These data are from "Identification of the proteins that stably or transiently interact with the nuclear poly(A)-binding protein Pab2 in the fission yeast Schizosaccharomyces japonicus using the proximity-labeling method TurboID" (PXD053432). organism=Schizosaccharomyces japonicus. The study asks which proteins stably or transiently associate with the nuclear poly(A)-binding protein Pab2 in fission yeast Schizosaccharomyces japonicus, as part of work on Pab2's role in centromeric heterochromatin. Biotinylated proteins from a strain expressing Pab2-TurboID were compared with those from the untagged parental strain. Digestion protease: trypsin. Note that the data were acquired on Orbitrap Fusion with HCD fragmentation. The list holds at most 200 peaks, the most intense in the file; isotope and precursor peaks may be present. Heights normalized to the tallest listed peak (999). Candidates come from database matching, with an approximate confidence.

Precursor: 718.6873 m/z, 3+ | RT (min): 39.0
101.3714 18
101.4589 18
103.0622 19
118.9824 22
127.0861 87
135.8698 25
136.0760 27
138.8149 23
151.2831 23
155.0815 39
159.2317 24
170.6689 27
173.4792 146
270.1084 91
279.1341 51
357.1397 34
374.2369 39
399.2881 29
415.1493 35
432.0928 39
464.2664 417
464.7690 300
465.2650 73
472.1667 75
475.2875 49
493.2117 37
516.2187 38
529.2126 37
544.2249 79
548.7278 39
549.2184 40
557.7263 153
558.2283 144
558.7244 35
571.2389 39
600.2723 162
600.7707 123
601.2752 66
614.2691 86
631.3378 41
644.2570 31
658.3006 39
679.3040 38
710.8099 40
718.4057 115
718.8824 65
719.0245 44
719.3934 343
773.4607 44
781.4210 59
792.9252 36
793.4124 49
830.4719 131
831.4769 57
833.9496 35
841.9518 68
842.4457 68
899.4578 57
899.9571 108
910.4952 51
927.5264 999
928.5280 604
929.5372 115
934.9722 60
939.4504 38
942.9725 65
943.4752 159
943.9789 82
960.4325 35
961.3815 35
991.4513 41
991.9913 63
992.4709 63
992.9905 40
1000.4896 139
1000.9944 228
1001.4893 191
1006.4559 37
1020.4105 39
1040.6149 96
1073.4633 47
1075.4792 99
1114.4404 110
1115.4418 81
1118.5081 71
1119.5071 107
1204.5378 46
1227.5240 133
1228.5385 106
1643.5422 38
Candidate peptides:
#1 GPDSDVYNHEIPGGQLTNLK [0.99]
Calculated mass: 2153.0389 Da; Intensity explained: 62%; Bond coverage: 12 of 19; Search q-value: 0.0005; Source protein: Pyruvate carboxylase (pyr1, B6JVP9); Position in protein: 859-878; Organism: Schizosaccharomyces japonicus; Residues the ladder does not order: G1-P2, Y7-H9, G14-L16, N18-K20
Annotated peaks:
ion	m/z
y3	374.24
y4	475.29
y7	773.46
y8	830.47
y9	927.53
y9^2+	464.27
y10	1040.61
y15^2+	841.95
y16^2+	899.46
y17^2+	942.97
y18^2+	1000.49
b2	155.08
b3	270.11
b4	357.14
b5	472.17
b6	571.24
b9^2+	493.21
b10	1114.44
b10^2+	557.73
b11	1227.52
b11^2+	614.27
y9-NH3	910.50
y18-NH3^2+	991.99
b10-H2O^2+	548.73
b10-NH3^2+	549.22
b14-H2O^2+	710.81
a2	127.09
int(PDSD)	415.15
immonium Y	136.08
y9^2+ isotope	464.77
b10^2+ isotope	558.23
y8 isotope	831.48
y15^2+ isotope	842.45
y16^2+ isotope	899.96
y9 isotope	928.53
y9 2nd isotope	929.54
y18^2+ isotope	1000.99
y18^2+ 2nd isotope	1001.49
b10 isotope	1115.44